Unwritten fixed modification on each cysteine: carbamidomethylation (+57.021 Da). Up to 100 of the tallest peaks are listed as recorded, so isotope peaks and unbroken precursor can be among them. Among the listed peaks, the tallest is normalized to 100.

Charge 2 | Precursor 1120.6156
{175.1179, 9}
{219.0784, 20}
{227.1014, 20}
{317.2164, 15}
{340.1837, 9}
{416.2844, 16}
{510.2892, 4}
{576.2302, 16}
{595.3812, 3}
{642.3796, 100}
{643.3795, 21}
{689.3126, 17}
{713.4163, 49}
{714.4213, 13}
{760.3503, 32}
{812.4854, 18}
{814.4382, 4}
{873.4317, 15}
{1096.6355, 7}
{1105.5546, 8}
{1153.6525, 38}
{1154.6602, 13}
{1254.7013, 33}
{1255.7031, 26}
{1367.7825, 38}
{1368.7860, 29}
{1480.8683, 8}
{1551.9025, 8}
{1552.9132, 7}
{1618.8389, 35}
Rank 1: AM[Oxidation]LEDIAILTGGQVVAPEVGLK
How sure: confident, 99%
Modified residues: oxidation on M2; Calculated mass: 2239.2134 Da; Matched intensity: 89%; Bond coverage: 13 of 21; Order not fixed by the main ion series: A1-M2, L3-D5, G12-V14, P17-E18, G20-K22
Peaks accounted for: 642.3796 [y6+], 713.4163 [y7+], 1153.6525 [y12+], 1367.7825 [y14+], 1254.7013 [y13+], 760.3503 [b7+], 1368.7860 [y14+ isotope], 1255.7031 [y13+ isotope], 643.3795 [y6+ isotope], 227.1014 [int. PE], 219.0784 [b2+], 812.4854 [y8+], 689.3126 [b6+], 576.2302 [b5+], 416.2844 [y4+], 873.4317 [b8+], 317.2164 [y3+], 1154.6602 [y12+ isotope], 714.4213 [y7+ isotope], 1480.8683 [y15+], 1551.9025 [y16+], 1552.9132 [y16+ isotope], 1096.6355 [y11+]

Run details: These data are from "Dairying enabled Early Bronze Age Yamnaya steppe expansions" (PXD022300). Sample conditions: organism: Homo sapiens; material: dental calculus (ancient). For digestion, trypsin was used. Instrument: Q Exactive HF.